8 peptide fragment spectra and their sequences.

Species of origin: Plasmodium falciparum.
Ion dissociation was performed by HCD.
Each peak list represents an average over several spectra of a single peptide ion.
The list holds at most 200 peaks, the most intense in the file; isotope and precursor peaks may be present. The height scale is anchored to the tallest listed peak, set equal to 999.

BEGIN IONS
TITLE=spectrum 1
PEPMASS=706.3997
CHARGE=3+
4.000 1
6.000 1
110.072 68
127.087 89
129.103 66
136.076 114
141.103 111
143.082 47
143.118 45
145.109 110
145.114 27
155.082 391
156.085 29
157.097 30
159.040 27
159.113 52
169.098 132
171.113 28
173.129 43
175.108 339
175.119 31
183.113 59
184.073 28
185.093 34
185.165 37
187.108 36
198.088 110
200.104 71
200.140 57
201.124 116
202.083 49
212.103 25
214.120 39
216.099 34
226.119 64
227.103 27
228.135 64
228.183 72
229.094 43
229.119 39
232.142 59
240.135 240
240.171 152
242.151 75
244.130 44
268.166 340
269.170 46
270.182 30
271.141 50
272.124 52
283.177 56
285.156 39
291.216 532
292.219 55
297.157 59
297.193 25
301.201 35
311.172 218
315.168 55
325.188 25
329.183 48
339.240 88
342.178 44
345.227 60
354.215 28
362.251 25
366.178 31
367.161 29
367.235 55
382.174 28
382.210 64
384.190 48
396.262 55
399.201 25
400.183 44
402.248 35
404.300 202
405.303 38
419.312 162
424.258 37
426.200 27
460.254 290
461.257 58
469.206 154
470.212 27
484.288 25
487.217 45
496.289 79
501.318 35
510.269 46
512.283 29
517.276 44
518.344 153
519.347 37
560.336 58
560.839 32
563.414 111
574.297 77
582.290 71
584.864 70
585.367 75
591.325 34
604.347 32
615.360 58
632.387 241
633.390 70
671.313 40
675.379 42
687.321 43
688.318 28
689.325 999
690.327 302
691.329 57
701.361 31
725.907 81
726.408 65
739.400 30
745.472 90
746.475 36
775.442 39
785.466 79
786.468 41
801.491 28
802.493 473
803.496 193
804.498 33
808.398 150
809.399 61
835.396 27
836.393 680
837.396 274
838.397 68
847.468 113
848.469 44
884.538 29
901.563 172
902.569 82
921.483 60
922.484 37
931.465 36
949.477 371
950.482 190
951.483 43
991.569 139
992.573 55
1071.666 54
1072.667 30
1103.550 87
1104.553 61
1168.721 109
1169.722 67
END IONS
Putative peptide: [+144.1021]-SLDGGDFLPGLVGLNNLK[+144.1021], almost certain, 99%
Modified residues: an iTRAQ 4-plex tag on the N-terminus and an iTRAQ 4-plex tag on K18; Matched intensity: 64%
Ions assigned: y1 = 291.22, y2 = 404.30, y3 = 518.34, y4 = 632.39, y5 = 745.47, y6 = 802.49, y7 = 901.56, y9 = 1071.67, y10 = 1168.72, y10++ = 584.86, b1 = 232.14, b2 = 345.23, b3 = 460.25, b4 = 517.28, b5 = 574.30, b6 = 689.33, b7 = 836.39, b8 = 949.48, b10 = 1103.55, y3-NH3 = 501.32, y4-NH3 = 615.36, y6-NH3 = 785.47, y7-NH3 = 884.54, b6-H2O = 671.31, b8-H2O = 931.47, a7 = 808.40, a8 = 921.48, PG-CO internal = 127.09, VG-CO internal = 129.10, GL-CO internal = 143.12, PG internal = 155.08, VG internal = 157.10, GL internal = 171.11, LN-CO internal = 200.14, LD-CO internal = 201.12, LN internal = 228.14, NN internal = 229.09, LD internal = 229.12, LPG internal = 268.17, GLV internal = 270.18, GLN internal = 285.16, LNN internal = 342.18, PGLV internal = 367.24, GLNN internal = 399.20, PGLVG internal = 424.26, cleaved tag = 145.11, PG internal isotope = 156.09, LPG internal isotope = 269.17, y1 isotope = 292.22, y2 isotope = 405.30, b3 isotope = 461.26, y3 isotope = 519.35, y10++ isotope = 585.37, y4 isotope = 633.39, b6 isotope = 690.33, b6 2nd isotope = 691.33, y5 isotope = 746.48, y6-NH3 isotope = 786.47, y6 isotope = 803.50, y6 2nd isotope = 804.50, a7 isotope = 809.40, b7 isotope = 837.40, b7 2nd isotope = 838.40, y7 isotope = 902.57, a8 isotope = 922.48, b8 isotope = 950.48, b8 2nd isotope = 951.48, y9 isotope = 1072.67, b10 isotope = 1104.55, y10 isotope = 1169.72

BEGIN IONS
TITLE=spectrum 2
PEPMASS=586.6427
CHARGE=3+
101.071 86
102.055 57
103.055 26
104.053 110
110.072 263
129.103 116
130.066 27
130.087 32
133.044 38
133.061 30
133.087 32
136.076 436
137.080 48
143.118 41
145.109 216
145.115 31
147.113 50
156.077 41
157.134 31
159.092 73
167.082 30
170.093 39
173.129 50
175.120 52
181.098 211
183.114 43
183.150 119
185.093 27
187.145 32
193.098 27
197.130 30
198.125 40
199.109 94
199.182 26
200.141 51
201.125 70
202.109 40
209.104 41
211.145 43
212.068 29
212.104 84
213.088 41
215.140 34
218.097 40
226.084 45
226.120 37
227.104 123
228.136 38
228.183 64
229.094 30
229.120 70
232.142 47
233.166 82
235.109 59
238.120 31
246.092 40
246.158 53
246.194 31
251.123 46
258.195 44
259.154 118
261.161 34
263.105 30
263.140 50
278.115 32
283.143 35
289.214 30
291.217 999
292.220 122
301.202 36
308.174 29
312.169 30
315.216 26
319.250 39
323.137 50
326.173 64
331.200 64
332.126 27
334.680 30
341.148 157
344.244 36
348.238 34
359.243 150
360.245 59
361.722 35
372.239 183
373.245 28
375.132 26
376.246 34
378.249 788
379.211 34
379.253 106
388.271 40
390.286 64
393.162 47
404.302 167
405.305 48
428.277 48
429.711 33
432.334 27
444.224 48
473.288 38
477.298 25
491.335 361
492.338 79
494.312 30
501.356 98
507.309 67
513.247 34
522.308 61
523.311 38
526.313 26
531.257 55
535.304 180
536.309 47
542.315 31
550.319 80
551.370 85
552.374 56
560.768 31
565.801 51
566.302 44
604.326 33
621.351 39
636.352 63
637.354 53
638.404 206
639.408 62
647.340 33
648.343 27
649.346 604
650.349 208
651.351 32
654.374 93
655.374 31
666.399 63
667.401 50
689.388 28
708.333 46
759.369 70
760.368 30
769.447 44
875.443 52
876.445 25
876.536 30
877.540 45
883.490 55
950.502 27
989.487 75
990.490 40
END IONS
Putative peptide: [+144.1021]-NLYNPENMFISK[+144.1021], almost certain, 99%
Modified residues: an iTRAQ 4-plex tag on the N-terminus and an iTRAQ 4-plex tag on K12; Matched intensity: 55%
Ions assigned: y1 = 291.22, y2 = 378.25, y3 = 491.34, y4 = 638.40, y5 = 769.45, y6 = 883.49, b1 = 259.15, b2 = 372.24, b3 = 535.30, b4 = 649.35, b6 = 875.44, b7 = 989.49, y2-H2O = 360.25, a2 = 344.24, a3 = 507.31, a4 = 621.35, IS-CO internal = 173.13, IS-H2O internal = 183.11, PE-CO internal = 199.11, IS internal = 201.13, NP internal = 212.10, NM-CO internal = 218.10, PE internal = 227.10, FI-CO internal = 233.17, NM internal = 246.09, FI internal = 261.16, YN internal = 278.12, NPE-H2O internal = 323.14, NPE internal = 341.15, ENM internal = 375.13, NMF internal = 393.16, Imm-E = 102.06, Imm-M = 104.05, Imm-Y = 136.08, cleaved tag = 145.11, Imm-Y isotope = 137.08, y1 isotope = 292.22, b2 isotope = 373.25, y2 isotope = 379.25, y3 isotope = 492.34, b3 isotope = 536.31, y4 isotope = 639.41, b4 isotope = 650.35, b4 2nd isotope = 651.35, b6 isotope = 876.45, b7 isotope = 990.49

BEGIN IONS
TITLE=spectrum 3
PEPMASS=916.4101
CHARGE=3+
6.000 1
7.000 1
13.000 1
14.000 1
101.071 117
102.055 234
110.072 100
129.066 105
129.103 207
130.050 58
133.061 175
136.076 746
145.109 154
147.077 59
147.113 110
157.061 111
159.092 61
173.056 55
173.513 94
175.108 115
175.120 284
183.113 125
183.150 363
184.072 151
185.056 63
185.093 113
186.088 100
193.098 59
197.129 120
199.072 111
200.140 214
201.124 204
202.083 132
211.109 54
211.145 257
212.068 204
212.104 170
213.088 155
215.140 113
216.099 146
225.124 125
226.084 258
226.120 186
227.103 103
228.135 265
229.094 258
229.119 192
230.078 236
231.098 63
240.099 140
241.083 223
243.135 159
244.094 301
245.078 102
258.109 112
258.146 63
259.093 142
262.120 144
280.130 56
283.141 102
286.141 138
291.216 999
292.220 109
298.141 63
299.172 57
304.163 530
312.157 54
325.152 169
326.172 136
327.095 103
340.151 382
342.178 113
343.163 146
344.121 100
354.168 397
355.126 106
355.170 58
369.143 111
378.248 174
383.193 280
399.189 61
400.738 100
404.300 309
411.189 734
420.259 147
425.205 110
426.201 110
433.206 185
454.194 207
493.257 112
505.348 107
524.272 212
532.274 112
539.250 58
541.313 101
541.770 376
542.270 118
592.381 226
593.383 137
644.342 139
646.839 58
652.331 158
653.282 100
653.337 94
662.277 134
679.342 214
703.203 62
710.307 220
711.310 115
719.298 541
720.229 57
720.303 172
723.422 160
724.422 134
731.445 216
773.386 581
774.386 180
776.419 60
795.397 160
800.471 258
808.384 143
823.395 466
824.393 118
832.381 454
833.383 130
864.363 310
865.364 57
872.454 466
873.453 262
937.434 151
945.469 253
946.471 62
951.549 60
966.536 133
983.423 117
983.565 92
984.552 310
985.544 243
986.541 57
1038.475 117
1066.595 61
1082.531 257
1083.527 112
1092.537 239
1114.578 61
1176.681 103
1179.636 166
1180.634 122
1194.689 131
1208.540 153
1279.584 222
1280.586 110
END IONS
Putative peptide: [+144.1021]-SNFC[+57.0215]GIC[+57.0215]TDNNDLFILGGEGDER, almost certain, 99%
Modified residues: an iTRAQ 4-plex tag on the N-terminus, carbamidomethylation on C4 and carbamidomethylation on C7; Matched intensity: 18%
Ions assigned: y1 = 175.12, y2 = 304.16, y6 = 662.28, y7 = 719.30, y8 = 832.38, y9 = 945.47, y10 = 1092.54, b3 = 493.26, b4 = 653.28, b5 = 710.31, b6 = 823.40, b7 = 983.42, a6 = 795.40, Imm-E = 102.06, cleaved tag = 145.11, b5 isotope = 711.31, y7 isotope = 720.30, b6 isotope = 824.39, y8 isotope = 833.38, y9 isotope = 946.47

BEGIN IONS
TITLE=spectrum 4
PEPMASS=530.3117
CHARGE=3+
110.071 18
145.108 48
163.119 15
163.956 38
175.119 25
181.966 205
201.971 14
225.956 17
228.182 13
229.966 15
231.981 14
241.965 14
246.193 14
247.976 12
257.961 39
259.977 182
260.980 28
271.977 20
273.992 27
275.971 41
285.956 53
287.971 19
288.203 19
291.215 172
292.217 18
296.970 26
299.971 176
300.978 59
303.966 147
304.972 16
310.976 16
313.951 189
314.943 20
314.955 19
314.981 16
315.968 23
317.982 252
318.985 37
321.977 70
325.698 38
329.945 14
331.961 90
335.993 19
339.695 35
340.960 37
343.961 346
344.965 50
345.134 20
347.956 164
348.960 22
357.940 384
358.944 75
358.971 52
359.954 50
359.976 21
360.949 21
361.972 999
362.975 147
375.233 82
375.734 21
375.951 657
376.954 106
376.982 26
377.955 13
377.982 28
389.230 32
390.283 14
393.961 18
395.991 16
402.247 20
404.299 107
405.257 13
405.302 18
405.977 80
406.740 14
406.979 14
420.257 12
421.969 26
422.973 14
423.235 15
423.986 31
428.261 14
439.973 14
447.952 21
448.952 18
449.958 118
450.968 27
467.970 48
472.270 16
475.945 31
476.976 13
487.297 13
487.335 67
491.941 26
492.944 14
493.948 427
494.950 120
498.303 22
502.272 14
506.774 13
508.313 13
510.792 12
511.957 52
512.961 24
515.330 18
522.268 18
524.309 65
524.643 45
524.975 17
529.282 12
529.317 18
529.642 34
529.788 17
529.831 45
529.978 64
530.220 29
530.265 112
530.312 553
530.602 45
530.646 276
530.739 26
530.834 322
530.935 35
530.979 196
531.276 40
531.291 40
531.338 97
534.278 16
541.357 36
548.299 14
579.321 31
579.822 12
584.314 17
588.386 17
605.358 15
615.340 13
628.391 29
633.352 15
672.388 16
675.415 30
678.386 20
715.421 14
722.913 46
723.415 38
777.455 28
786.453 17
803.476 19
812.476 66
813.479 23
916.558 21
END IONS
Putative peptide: [+144.1021]-TC[+57.0215]K[+144.1021]VPSSHLK[+144.1021], highly likely, 90%
Modified residues: an iTRAQ 4-plex tag on the N-terminus, carbamidomethylation on C2, an iTRAQ 4-plex tag on K3 and an iTRAQ 4-plex tag on K10; Matched intensity: 17%
Ions assigned: y1 = 291.22, y2 = 404.30, y3 = 541.36, y4 = 628.39, y5 = 715.42, y6 = 812.48, y6++ = 406.74, y9++ = 672.39, b3 = 678.39, b3++ = 339.70, b4 = 777.46, b4++ = 389.23, b6-H2O++ = 472.27, b8-H2O++ = 584.31, precursor-H2O+++ = 524.31, precursor+++ = 530.31, Imm-H = 110.07, cleaved tag = 145.11, y1 isotope = 292.22, y2 isotope = 405.30, precursor-H2O+++ isotope = 524.64, precursor-H2O+++ 2nd isotope = 524.98, precursor+++ isotope = 530.65, y6 isotope = 813.48

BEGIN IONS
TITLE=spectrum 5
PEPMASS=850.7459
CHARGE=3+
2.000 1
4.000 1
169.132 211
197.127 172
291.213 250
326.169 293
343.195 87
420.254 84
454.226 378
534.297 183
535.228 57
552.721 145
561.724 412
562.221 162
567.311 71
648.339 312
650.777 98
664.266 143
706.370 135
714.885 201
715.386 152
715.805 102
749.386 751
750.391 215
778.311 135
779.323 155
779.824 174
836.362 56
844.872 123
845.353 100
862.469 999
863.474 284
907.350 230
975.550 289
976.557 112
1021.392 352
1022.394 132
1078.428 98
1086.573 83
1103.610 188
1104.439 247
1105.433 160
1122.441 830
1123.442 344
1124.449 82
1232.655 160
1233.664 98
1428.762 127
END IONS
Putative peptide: [+144.1021]-M[+15.9949]NEENENTPVEQILTNNEK[+144.1021], almost certain, 99%
Modified residues: an iTRAQ 4-plex tag on the N-terminus, oxidation on M1 and an iTRAQ 4-plex tag on K19; Matched intensity: 83%
Ions assigned: y1 = 291.21, y2 = 420.25, y3 = 534.30, y4 = 648.34, y5 = 749.39, y6 = 862.47, y7 = 975.55, y8 = 1103.61, y9 = 1232.66, y11 = 1428.76, y11++ = 714.89, b3 = 535.23, b4 = 664.27, b5 = 778.31, b6 = 907.35, b7 = 1021.39, b8 = 1122.44, y8-NH3 = 1086.57, y11-NH3++ = 706.37, b8-H2O = 1104.44, PV-CO internal = 169.13, PV internal = 197.13, PVE internal = 326.17, PVEQ internal = 454.23, PVEQI internal = 567.31, y11++ isotope = 715.39, y5 isotope = 750.39, y6 isotope = 863.47, y7 isotope = 976.56, b7 isotope = 1022.39, b8-H2O isotope = 1105.43, b8 isotope = 1123.44, b8 2nd isotope = 1124.45, y9 isotope = 1233.66

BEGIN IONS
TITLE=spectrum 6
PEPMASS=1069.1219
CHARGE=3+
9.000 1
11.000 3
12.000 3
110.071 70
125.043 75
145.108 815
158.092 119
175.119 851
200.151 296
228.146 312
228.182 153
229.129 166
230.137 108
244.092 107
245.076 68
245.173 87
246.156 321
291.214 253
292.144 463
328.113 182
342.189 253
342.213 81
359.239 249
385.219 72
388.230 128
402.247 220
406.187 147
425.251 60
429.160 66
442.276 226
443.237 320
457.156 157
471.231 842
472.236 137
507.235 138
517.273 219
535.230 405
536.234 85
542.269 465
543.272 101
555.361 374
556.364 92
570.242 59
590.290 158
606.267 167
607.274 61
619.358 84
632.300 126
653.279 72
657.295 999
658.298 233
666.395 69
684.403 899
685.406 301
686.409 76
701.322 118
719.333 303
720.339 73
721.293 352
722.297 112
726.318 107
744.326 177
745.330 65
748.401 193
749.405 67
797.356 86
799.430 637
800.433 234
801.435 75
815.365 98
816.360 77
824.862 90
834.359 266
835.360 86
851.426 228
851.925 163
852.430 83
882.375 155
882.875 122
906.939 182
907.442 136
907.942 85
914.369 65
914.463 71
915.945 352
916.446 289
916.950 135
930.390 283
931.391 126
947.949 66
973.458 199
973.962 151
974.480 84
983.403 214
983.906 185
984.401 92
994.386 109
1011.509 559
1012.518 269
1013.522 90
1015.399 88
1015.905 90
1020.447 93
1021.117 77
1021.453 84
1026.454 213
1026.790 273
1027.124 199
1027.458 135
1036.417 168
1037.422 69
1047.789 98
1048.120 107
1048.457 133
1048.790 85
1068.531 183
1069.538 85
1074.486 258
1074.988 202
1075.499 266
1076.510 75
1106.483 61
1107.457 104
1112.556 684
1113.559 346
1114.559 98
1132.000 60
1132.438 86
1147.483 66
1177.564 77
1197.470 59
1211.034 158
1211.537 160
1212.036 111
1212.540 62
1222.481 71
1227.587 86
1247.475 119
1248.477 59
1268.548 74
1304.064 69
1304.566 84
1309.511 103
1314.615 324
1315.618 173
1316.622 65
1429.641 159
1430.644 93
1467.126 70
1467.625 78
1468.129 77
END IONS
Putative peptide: [+144.1021]-M[+15.9949]NEADSADSDDEK[+144.1021]DSDTPDDELMISR, highly likely, 90%
Modified residues: an iTRAQ 4-plex tag on the N-terminus, oxidation on M1 and an iTRAQ 4-plex tag on K13; Matched intensity: 33%
Ions assigned: y1 = 175.12, y5 = 619.36, y6 = 748.40, y15++ = 947.95, y18++ = 1106.48, b1 = 292.14, b2 = 406.19, b3 = 535.23, b4 = 606.27, b5 = 721.29, b8 = 994.39, b14++ = 914.37, b16++ = 1015.40, y1-NH3 = 158.09, b2-CH4SO = 342.19, b3-CH4SO = 471.23, b4-CH4SO = 542.27, b5-CH4SO = 657.30, b6-CH4SO = 744.33, b7-CH4SO = 815.37, b8-CH4SO = 930.39, b10-CH4SO = 1132.44, b11-CH4SO = 1247.48, a3 = 507.24, precursor-CH4SO+++ = 1047.79, cleaved tag = 145.11, b3-CH4SO isotope = 472.24, b3 isotope = 536.23, b4-CH4SO isotope = 543.27, b4 isotope = 607.27, b5-CH4SO isotope = 658.30, b5 isotope = 722.30, b6-CH4SO isotope = 745.33, y6 isotope = 749.41, b7-CH4SO isotope = 816.36, b8-CH4SO isotope = 931.39, b16++ isotope = 1015.91, precursor-CH4SO+++ isotope = 1048.12, precursor-CH4SO+++ 2nd isotope = 1048.46, precursor-CH4SO+++ 3rd isotope = 1048.79, b11-CH4SO isotope = 1248.48

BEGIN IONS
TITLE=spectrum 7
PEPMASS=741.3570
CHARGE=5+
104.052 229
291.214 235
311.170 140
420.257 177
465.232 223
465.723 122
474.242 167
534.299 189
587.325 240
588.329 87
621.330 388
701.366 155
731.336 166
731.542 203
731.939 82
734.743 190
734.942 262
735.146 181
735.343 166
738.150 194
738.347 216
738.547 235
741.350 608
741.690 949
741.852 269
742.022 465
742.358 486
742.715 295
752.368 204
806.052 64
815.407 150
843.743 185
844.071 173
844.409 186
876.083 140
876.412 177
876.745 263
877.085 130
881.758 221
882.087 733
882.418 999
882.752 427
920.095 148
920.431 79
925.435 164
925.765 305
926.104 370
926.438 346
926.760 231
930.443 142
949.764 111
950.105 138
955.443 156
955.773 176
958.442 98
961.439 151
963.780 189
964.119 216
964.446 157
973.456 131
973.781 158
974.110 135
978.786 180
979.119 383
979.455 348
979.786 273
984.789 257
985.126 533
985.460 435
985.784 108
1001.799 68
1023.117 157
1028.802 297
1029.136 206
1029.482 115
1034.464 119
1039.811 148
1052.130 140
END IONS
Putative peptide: [+144.1021]-NQSINNNMNNENADK[+144.1021]NVPHLDQSAMSNEK[+144.1021], highly likely, 90%
Modified residues: an iTRAQ 4-plex tag on the N-terminus, an iTRAQ 4-plex tag on K15 and an iTRAQ 4-plex tag on K29; Matched intensity: 27%
Ions assigned: y1 = 291.21, y2 = 420.26, y3 = 534.30, y4 = 621.33, y4++ = 311.17, y5 = 752.37, y20+++ = 843.74, y21+++ = 881.76, y22+++ = 925.44, b3 = 474.24, b4 = 587.33, b5 = 701.37, b6 = 815.41, y5-NH3 = 735.34, precursor^5 = 741.35, precursor++++ = 926.44, Imm-M = 104.05, b4 isotope = 588.33, y20+++ isotope = 844.07, y20+++ 2nd isotope = 844.41, y22+++ isotope = 925.77, y22+++ 2nd isotope = 926.10

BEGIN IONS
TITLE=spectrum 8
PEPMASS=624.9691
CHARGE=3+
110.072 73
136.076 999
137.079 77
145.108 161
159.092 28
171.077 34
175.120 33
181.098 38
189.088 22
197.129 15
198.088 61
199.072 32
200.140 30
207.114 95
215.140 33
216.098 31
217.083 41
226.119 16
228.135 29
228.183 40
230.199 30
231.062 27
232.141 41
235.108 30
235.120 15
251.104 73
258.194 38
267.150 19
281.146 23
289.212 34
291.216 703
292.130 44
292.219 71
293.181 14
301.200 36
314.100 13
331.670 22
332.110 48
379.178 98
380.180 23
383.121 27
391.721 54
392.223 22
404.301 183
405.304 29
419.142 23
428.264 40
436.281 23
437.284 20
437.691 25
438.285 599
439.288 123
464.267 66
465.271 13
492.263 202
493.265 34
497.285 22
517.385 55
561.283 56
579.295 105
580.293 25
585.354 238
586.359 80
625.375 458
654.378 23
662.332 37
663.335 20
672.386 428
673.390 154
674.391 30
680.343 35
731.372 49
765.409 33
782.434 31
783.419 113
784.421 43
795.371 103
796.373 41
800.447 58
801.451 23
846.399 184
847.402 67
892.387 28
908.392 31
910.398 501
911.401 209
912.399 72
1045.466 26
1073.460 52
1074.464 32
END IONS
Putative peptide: [+144.1021]-SM[+15.9949]LSTDDYQSFFK[+144.1021], almost certain, 99%
Modified residues: an iTRAQ 4-plex tag on the N-terminus, oxidation on M2 and an iTRAQ 4-plex tag on K13; Matched intensity: 81%
Ions assigned: y1 = 291.22, y2 = 438.29, y3 = 585.35, y3++ = 293.18, y4 = 672.39, y5 = 800.45, b1 = 232.14, b2 = 379.18, b3 = 492.26, b4 = 579.30, b5 = 680.34, b6 = 795.37, b7 = 910.40, b8 = 1073.46, y4-H2O = 654.38, y5-H2O = 782.43, y5-NH3 = 783.42, y5-H2O++ = 391.72, b3-CH4SO = 428.26, b4-H2O = 561.28, b5-H2O = 662.33, b6-CH4SO = 731.37, b7-CH4SO = 846.40, b7-H2O = 892.39, a3 = 464.27, a8 = 1045.47, ST-H2O internal = 171.08, ST internal = 189.09, QS-H2O internal = 198.09, TD-H2O internal = 199.07, SF-CO internal = 207.11, QS internal = 216.10, TD internal = 217.08, DD internal = 231.06, SF internal = 235.11, YQ internal = 292.13, TDD-H2O internal = 314.10, TDD internal = 332.11, STDD internal = 419.14, Imm-Y = 136.08, cleaved tag = 145.11, Imm-Y isotope = 137.08, y1 isotope = 292.22, b2 isotope = 380.18, y5-H2O++ isotope = 392.22, y2 isotope = 439.29, a3 isotope = 465.27, b3 isotope = 493.27, b4 isotope = 580.29, y3 isotope = 586.36, b5-H2O isotope = 663.34, y4 isotope = 673.39, y4 2nd isotope = 674.39, y5-NH3 isotope = 784.42, b6 isotope = 796.37, y5 isotope = 801.45, b7-CH4SO isotope = 847.40, b7 isotope = 911.40, b7 2nd isotope = 912.40, b8 isotope = 1074.46